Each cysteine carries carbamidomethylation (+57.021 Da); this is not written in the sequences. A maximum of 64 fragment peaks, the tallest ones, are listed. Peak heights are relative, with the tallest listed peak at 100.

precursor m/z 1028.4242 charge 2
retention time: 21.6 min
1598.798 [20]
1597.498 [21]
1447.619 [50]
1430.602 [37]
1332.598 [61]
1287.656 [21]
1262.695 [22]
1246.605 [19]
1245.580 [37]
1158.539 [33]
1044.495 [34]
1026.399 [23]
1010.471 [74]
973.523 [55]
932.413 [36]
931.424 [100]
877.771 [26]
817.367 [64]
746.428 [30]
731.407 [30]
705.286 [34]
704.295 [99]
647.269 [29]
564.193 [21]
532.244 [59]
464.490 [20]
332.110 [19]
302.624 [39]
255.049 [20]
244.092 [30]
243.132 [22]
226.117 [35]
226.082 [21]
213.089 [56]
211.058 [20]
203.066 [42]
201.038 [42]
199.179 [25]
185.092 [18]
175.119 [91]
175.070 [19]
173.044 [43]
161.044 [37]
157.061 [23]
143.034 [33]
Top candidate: SDENYDSSNLNLGDNQDR
Estimated confidence: confident
Mods: none | Molecular formula: C80H122N26O38 | From protein: protein-serine/threonine phosphatase (PF3D7_1138500, Q8IHY0) | Position in protein: 251-268 | Precursor neutral mass: 2054.834 Da
Peak labels:
- a2, 175.070
- y1, 175.119
- b2, 203.066
- int EN-H2O, 226.082
- int EN, 244.092
- b3, 332.110
- y4, 532.244
- y5, 647.269
- y6, 704.295
- y7, 817.367
- y8, 931.424
- y9, 1044.495
- y10, 1158.539
- y11, 1245.580
- y12, 1332.598
- y13-NH3, 1430.602
- y13, 1447.619

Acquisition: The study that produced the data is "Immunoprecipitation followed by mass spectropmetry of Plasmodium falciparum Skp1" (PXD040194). Source species: Plasmodium falciparum 3D7. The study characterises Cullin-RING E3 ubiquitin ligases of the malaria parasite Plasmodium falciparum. Digestion enzyme: trypsin. Instrument: Q Exactive HF, HCD.